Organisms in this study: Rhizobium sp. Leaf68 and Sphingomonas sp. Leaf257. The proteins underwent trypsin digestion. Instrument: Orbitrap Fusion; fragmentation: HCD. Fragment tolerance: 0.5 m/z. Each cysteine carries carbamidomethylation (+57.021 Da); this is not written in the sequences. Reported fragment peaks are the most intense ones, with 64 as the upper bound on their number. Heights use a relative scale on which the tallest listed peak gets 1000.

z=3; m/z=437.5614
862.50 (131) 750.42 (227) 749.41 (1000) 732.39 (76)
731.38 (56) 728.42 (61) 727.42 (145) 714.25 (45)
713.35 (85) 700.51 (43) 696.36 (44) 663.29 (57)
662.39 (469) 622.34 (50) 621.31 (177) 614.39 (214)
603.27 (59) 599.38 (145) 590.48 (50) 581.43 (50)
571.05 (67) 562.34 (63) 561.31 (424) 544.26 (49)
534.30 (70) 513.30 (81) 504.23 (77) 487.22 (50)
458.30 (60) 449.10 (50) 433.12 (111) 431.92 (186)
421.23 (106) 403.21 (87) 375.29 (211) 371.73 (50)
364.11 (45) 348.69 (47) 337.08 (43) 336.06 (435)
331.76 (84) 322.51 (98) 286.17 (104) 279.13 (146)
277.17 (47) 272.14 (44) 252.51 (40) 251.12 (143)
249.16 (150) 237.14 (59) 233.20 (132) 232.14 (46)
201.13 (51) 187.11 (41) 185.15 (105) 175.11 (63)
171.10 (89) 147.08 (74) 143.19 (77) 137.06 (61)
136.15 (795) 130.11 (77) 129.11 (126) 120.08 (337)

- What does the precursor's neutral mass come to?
  1309.662 Da; that is (m/z − 1.00728) times 3.

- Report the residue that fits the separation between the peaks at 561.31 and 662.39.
  Taking the difference yields 101.08, in agreement with threonine (T), residue mass 101.05.

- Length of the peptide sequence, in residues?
  The peptide is 12 residues long.

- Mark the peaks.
  y_1+	147.08
y_5+	561.31
y_6+	662.39
y_6++	331.76
y_7+	749.41
y_7++	375.29
y_8+	862.50
y_9++	513.30
y_10++	571.05
y_11++	599.38
b_2+	171.10
b_3+	286.17
y_1-H2O+	129.11
y_7-H2O+	731.38
a_2+	143.19
a_4+	421.23
a_5+	534.30
imm. Y	136.15
y_6+ 13C	663.29

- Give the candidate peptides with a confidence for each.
  IGDYISTGSNRK
Match probability: 0.99
Alternative assignments: n/a

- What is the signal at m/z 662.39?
  m/z: 662.39 | Ion: y_6+ | Description: the last 6 residues (TGSNRK), charge 1+

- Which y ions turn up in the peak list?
  y1, y5, y6, y7, y8, y9, y10 and y11.